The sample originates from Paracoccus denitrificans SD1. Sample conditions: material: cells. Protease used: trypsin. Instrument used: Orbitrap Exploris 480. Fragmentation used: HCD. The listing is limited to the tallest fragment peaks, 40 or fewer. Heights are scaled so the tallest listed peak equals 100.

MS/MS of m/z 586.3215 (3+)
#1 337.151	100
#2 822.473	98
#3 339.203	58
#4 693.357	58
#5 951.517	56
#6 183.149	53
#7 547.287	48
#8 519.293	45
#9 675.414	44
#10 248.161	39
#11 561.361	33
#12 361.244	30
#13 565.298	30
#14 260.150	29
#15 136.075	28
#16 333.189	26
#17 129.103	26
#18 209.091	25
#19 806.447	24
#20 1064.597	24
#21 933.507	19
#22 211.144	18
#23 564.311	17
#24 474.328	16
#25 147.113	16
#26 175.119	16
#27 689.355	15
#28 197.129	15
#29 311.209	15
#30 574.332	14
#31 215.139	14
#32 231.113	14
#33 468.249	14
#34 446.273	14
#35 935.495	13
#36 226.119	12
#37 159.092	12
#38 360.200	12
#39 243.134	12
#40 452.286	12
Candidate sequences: {"EPQPIQIEFNSLLTK": "confident"}
Modified residues: none | Molecular formula: C80H129N19O25 | Precursor mass error: +1.1 ppm | Backbone bonds with an ion: 9 of 14 | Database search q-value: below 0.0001 | Species: Paracoccus denitrificans | Neutral mass: 1755.943 Da | Residues the ladder does not order: E1-I5, F9-N10
Marked peaks: [(147.11, "y1 +K"), (248.16, "y2 +T"), (361.24, "y3 +L"), (474.33, "y4 +L"), (561.36, "y5 +S"), (822.47, "y7 +FN"), (951.52, "y8 +E"), (1064.60, "y9 +I"), (565.30, "b5"), (693.36, "b6 +Q"), (806.45, "b7 +I"), (129.10, "y1-H2O"), (933.51, "y8-H2O"), (209.09, "b2-H2O"), (337.15, "b3-H2O"), (547.29, "b5-H2O"), (183.15, "int. PI-CO"), (197.13, "int. LT-H2O"), (211.14, "int. PI"), (215.14, "int. LT"), (226.12, "int. PQ"), (243.13, "int. IE"), (339.20, "int. QPI"), (452.29, "int. PIQI"), (564.31, "int. PQPIQ")]
Probable co-eluting peptide: KQSEFTKPIWEYLDGAIGTR, charge 4, m/z 585.56; its peaks: y1 175.12, y3 333.19, y4 446.27, y6 574.33, y7 689.36